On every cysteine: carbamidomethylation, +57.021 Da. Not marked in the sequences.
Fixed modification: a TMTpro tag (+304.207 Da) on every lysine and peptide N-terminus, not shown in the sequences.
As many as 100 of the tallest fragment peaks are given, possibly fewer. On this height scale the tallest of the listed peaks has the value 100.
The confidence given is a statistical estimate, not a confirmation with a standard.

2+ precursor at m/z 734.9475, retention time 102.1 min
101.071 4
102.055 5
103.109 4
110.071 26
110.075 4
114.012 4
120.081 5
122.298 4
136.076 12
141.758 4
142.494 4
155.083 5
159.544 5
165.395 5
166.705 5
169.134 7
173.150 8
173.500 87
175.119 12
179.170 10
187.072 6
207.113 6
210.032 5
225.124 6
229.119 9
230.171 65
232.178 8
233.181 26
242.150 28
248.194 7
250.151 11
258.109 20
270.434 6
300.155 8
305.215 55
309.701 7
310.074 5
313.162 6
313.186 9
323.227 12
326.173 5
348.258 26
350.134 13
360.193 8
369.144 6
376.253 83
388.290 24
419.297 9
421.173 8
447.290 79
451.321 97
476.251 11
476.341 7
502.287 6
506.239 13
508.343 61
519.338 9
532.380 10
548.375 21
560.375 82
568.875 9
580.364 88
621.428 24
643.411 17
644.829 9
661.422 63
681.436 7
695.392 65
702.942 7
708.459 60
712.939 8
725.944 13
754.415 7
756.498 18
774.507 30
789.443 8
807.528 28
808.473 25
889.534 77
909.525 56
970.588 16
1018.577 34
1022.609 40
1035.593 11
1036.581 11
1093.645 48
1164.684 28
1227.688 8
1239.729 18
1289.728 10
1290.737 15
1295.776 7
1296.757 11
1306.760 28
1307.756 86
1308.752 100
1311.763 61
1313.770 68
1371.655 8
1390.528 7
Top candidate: AALTIDEK
Certainty: 99%
PTMs: only the fixed ones
Calculated mass: 1467.8794 Da
Error: +0.7 ppm
Bond coverage: 7 of 7
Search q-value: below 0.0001
Source protein: Alpha-1-antiproteinase (SERPINA1, P34955)
Protein positions: 358-365
Neutral mass: 1467.880 Da
Residues whose order the peaks leave open: none
Peak annotations:
102.055,immonium E
229.119,int(ID)
305.215,tag ion
348.258,a1
376.253,b1
419.297,a2
447.290,b2
451.321,y1
532.380,a3
560.375,b3
580.364,y2
643.411,b4-H2O
661.422,b4
695.392,y3
725.944,p-H2O++
756.498,b5-H2O
774.507,b5
808.473,y4
889.534,b6
909.525,y5
1018.577,b7
1022.609,y6
1093.645,y7

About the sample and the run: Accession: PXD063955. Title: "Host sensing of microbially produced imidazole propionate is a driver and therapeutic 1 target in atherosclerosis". The sample was taken from Mus musculus. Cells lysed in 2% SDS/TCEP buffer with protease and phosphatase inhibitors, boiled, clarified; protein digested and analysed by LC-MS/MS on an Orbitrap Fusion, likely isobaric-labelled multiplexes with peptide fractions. Digestion of the proteins employed trypsin. Measured on Orbitrap Fusion (HCD).